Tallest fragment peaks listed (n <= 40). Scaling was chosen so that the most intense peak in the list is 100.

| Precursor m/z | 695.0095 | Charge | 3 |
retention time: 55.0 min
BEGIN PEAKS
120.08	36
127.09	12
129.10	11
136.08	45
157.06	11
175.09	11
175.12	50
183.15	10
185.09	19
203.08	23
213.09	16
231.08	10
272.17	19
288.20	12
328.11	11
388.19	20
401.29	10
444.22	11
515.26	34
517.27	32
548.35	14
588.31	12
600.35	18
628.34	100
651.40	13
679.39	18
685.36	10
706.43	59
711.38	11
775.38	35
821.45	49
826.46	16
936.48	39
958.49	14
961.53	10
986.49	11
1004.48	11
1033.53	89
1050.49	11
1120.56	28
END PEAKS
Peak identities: 175.12 = y1 +R, 288.20 = y2 +I, 401.29 = y3 +I, 548.35 = y4 +F, 706.43 = y6 +GT, 821.45 = y7 +D, 936.48 = y8 +D, 1033.53 = y9 +P, 517.27 = y9++, 1120.56 = y10 +S, 444.22 = b4, 515.26 = b5 +A, 628.34 = b6 +L, 775.38 = b7 +M[+15.9949], 388.19 = b7++, 1050.49 = b10 +TSS, 711.38 = b7-CH4SO, 986.49 = b10-CH4SO, 600.35 = a6, 185.09 = internal SP, 213.09 = internal PD, 328.11 = internal PDD, 120.08 = imm F
Interpretation: SRAEALM[+15.9949]TSSPDDGTFIIR 0.99
Modifications: oxidation on M7
Formula: C87H143N25O32S
Share of listed intensity explained: 74%
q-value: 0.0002
Neutral mass: 2082.007 Da
Residues whose order the peaks leave open: S1-E4, T8-S9, G14-T15

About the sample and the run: The proteins were cleaved with trypsin.